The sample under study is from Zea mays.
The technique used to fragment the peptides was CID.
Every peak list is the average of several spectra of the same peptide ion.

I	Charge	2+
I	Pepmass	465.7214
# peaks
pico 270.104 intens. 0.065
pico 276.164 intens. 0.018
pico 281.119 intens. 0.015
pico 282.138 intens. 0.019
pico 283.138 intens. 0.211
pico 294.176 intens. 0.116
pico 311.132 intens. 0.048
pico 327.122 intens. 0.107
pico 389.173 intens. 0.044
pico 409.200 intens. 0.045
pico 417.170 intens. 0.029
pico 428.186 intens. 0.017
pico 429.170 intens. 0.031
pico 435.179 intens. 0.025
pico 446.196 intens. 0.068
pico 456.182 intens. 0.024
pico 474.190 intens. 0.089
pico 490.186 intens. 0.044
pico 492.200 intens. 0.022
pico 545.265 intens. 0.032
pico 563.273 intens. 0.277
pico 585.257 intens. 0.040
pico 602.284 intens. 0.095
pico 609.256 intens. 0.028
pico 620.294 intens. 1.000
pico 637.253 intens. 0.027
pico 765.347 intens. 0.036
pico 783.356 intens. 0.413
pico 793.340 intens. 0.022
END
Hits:
#1 FYGPGDFK (firm)
Molecular formula: C46H59N9O12
Monoisotopic mass: 929.4283 Da
Intensity explained: 85%
Order taken from the database: P4-G5, F7-K8
Peak annotations: 270.10 = internal PGD | 276.16 = y2-H2O | 282.14 = y5++ | 283.14 = a2 | 294.18 = y2 | 311.13 = b2 | 327.12 = internal GPGD | 409.20 = y3 | 417.17 = internal PGDF | 545.27 = y5-H2O | 563.27 = y5 | 602.28 = y6-H2O | 609.26 = a6 | 620.29 = y6 | 637.25 = b6 | 765.35 = y7-H2O | 783.36 = y7